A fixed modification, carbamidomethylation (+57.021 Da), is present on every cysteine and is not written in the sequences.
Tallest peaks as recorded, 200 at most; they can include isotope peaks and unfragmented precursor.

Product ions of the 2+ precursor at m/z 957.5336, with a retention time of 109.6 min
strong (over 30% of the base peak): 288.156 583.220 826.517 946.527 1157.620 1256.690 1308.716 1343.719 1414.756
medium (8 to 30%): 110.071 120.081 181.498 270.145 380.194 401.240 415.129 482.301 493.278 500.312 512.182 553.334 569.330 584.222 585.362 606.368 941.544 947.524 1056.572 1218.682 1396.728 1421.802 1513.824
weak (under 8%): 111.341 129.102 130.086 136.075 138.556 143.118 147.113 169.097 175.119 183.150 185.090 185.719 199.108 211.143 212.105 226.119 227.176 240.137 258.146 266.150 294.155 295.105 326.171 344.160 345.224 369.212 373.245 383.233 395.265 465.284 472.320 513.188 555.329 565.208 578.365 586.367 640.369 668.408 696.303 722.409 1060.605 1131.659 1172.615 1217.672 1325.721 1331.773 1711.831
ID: SSLLVASVTDDPLSALVAR (confident)
Theoretical neutral mass: 1913.0470 Da | Error: +3.0 ppm | Intensity explained: 56% | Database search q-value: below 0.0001 | Source protein: Uncharacterized protein (TGME49_232080, S8GK56) | Location: 3020-3038 | Organism: Toxoplasma gondii | Order taken from the database: S1-L3, P12-L16, V17-A18
Explained peaks: 175.12 is y1 | 345.22 is y3 | 826.52 is y8 | 941.54 is y9 | 1056.57 is y10 | 1157.62 is y11 | 1256.69 is y12 | 1343.72 is y13 | 1414.76 is y14 | 1513.82 is y15 | 288.16 is b3 | 401.24 is b4 | 500.31 is b5 | 1325.72 is y13-H2O | 270.15 is b3-H2O | 383.23 is b4-H2O | 482.30 is b5-H2O | 553.33 is b6-H2O | 640.37 is b7-H2O | 373.25 is a4 | 183.15 is int PL-CO | 211.14 is int PL | 227.18 is int LL | 240.14 is int VAS-H2O | 258.15 is int VAS | 326.17 is int DPL | 369.21 is int PLSA

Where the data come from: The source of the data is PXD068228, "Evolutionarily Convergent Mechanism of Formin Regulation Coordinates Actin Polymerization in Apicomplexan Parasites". Sample source (organism): Toxoplasma gondii ME49. Recorded for this sample: strain: ME49; extract: in-gel tryptic digest. Proteins were proteolysed with trypsin. Data were collected on Orbitrap Eclipse.